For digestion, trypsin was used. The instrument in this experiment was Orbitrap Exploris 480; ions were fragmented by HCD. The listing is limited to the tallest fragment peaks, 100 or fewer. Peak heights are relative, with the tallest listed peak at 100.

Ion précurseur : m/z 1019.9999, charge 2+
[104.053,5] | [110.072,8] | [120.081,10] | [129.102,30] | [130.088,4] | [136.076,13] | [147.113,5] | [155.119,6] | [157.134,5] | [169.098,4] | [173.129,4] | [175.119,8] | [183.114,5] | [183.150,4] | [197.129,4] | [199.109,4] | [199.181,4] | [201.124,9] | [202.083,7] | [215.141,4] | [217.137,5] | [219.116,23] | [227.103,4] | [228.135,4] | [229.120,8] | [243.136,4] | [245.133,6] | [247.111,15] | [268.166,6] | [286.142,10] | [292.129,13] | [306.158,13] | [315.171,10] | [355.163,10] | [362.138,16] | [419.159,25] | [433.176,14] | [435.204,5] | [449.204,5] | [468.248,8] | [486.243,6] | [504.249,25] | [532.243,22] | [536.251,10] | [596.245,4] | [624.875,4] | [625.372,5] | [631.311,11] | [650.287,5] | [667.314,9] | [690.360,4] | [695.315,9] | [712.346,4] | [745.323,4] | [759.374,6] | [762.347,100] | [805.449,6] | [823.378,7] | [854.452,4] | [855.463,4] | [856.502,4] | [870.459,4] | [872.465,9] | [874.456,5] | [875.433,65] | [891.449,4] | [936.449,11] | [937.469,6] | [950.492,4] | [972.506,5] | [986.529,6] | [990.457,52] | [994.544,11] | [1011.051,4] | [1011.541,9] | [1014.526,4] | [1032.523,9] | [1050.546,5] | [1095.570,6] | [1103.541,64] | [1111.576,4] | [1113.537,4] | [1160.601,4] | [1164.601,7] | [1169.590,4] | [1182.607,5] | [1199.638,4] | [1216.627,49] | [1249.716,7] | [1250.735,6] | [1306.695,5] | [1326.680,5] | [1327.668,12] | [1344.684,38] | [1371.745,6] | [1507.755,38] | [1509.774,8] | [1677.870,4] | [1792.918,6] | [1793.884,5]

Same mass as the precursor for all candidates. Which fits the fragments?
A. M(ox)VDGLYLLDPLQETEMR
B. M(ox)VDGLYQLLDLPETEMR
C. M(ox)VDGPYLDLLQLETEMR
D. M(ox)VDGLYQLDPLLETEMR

Choice B, M(ox)VDGLYQLLDLPETEMR. Match counts for b and y ions: 12 for A, 19 for B, 8 for C and 17 for D.

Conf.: 99%
Labelled peaks: 175.119 is y1, 306.158 is y2, 435.204 is y3, 536.251 is y4, 762.347 is y6, 875.433 is y7, 990.457 is y8, 1103.541 is y9, 1216.627 is y10, 1344.684 is y11, 1507.755 is y12, 1677.870 is y14, 247.111 is b2, 362.138 is b3, 419.159 is b4, 532.243 is b5, 695.315 is b6, 823.378 is b7, 936.449 is b8, 745.323 is y6-NH3, 1326.680 is y11-H2O, 1327.668 is y11-NH3, 937.469 is y16-H2O++, 183.114 is b2-CH4SO, 355.163 is b4-CH4SO, 468.248 is b5-CH4SO, 631.311 is b6-CH4SO, 759.374 is b7-CH4SO, 1032.523 is b9-NH3, 219.116 is a2, 504.249 is a5, 667.314 is a6, 199.109 is internal-PE-CO, 201.124 is internal-LD-CO, 227.103 is internal-PE, 229.120 is internal-LD, 286.142 is internal-DGL, 292.129 is internal-YQ, 449.204 is internal-DGLY, 104.053 is M immonium, 136.076 is Y immonium